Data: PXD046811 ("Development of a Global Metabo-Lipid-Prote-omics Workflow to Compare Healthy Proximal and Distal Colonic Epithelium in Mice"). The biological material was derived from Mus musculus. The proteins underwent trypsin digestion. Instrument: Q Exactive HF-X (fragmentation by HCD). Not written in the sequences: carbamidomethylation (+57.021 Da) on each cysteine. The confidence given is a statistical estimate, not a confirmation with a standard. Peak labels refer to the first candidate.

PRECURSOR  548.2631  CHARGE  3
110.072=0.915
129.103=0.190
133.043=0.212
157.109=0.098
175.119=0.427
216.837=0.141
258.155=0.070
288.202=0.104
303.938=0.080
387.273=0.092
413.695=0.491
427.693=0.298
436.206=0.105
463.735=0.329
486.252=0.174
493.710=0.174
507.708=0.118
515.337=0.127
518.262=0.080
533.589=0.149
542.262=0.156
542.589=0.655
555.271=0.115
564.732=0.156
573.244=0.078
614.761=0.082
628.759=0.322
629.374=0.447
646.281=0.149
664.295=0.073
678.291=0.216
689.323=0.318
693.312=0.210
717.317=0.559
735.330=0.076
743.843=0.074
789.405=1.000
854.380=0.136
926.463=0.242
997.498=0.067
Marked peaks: 175.119 -> y_1 | 288.202 -> y_2 | 387.273 -> y_3 | 515.337 -> y_4 | 629.374 -> y_5 | 789.405 -> y_6 | 926.463 -> y_7 | 463.735 -> y_7++ | 997.498 -> y_8 | 693.312 -> y_11++ | 743.843 -> y_12++ | 258.155 -> b_2 | 486.252 -> b_4 | 646.281 -> b_5 | 717.317 -> b_6 | 854.380 -> b_7 | 427.693 -> b_7++ | 507.708 -> b_8++ | 564.732 -> b_9++ | 628.759 -> b_10++ | 678.291 -> b_11++ | 157.109 -> y_1-H2O | 735.330 -> y_12-NH3++ | 689.323 -> a_6 | 542.262 -> precursor-H2O+++ | 542.589 -> precursor-NH3+++ | 110.072 -> immonium H | 133.043 -> immonium C(cam)
Suggested sequence: RTPMCAHCNQVIR
Estimated confidence: 99%
Alternative assignments: n/a
Mods: only the fixed ones
Matched intensity: 82%
Bond coverage: 11 of 12
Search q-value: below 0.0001
Source protein: PDZ and LIM domain protein 5 (Pdlim5, Q8CI51)
Neutral mass: 1641.767 Da